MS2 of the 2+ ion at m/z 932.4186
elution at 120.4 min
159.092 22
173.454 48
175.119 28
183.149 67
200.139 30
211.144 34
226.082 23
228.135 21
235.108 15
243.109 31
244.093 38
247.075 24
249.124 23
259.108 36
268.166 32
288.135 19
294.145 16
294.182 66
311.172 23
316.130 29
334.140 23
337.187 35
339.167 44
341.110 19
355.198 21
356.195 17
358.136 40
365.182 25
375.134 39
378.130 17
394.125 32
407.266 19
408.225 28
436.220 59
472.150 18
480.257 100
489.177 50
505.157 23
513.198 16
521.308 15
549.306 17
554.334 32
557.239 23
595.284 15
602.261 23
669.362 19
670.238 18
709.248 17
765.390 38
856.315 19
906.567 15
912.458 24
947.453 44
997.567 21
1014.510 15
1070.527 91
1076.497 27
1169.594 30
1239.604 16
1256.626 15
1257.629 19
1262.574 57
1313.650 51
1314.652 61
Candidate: MDQNIWEYDDFIFK
P(correct): 99%
Modifications: none
Calculated mass: 1862.8185 Da
Precursor error: +2.2 ppm
Share of listed intensity explained: 28%
Bonds covered: 10 of 13
From protein: Leucine-rich repeat domain-containing protein (HMPREF0397_0753, D5RC18)
Position in protein: 1-14
Protein's organism: Fusobacterium nucleatum
Precursor neutral mass: 1862.823 Da
Order not shown by the fragments: M1-D2, Y8-D9, F13-K14
Labelled peaks:
- 294.18: y2
- 407.27: y3
- 554.33: y4
- 669.36: y5
- 947.45: y7
- 1076.50: y8
- 1262.57: y9
- 247.08: b2
- 375.13: b3
- 489.18: b4
- 602.26: b5
- 472.15: b4-NH3
- 356.20: int QNI
- 358.14: int DQN
- 378.13: int DDF
- 394.13: int YDD
- 159.09: imm W

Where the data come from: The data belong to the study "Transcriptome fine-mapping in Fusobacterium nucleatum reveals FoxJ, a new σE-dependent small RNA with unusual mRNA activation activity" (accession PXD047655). Source organism: Fusobacterium nucleatum subsp. nucleatum ATCC 23726. The sample: strain: ATCC 23726; material: cells; genome: NZ_CP028109.1. Proteolytic enzyme: trypsin. Instrument: Orbitrap Fusion, HCD.